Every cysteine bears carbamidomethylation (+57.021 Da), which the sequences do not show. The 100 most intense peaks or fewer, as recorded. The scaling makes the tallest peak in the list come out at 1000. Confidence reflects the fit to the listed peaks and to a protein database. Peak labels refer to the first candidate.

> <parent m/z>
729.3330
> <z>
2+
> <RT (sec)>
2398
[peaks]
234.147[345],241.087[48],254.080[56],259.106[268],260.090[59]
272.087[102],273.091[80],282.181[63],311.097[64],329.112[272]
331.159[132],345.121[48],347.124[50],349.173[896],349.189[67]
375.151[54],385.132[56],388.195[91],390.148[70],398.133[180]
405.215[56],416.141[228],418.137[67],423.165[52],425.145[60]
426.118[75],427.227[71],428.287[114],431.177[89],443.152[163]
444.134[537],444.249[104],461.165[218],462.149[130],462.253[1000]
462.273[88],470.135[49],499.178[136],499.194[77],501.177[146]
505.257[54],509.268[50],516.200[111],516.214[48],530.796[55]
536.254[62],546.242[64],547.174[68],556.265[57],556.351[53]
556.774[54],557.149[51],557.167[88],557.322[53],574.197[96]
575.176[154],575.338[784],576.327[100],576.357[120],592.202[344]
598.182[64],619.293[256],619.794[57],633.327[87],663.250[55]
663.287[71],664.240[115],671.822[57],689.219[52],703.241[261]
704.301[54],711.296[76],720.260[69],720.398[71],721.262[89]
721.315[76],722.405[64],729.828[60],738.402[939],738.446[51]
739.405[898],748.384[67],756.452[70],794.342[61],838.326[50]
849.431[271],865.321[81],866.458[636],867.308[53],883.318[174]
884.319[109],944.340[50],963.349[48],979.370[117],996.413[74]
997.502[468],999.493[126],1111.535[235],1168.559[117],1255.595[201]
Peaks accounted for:
462.253,y4
738.402,y6
739.405,y6 iso1
349.173,y3
575.338,y5
866.458,y7
444.134,b5-17
997.502,y8
234.147,y2
592.202,b6
329.112,b4-18
849.431,y7-17
259.106,internal SGN
703.241,b7-17
619.293,y11-18^2
1111.535,y9
461.165,b5
1255.595,y11
883.318,b8
443.152,b5-18
575.176,b6-17
331.159,y3-18
1168.559,y10
979.370,b9-17
884.319,b8 iso1
444.249,y4-18
272.087,b3-18
574.197,b6-18
865.321,b8-18
996.413,b9
720.398,y6-18
720.260,b7
536.254,internal MQYL
671.822,y12^2
619.794,y11-18^2 iso1
556.265,y9^2
405.215,internal QYL
557.322,y5-18
347.124,b4
Peptide matches:
- DSSGNMQYLLDSK (almost certain, 99%)
Molecular formula: C60H96N16O24S; Monoisotopic mass: 1456.6504 Da; Mass error: +0.7 ppm; Share of listed intensity explained: 70%; Backbone bonds with an ion: 11 of 12; Measured neutral mass: 1456.651 Da; Order taken from the database: S12-K13

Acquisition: Recorded for this sample: extract: PBS wash with protease inhibitors. Digestion of the proteins employed trypsin. The mass spectrometer used for acquisition was timsTOF Pro.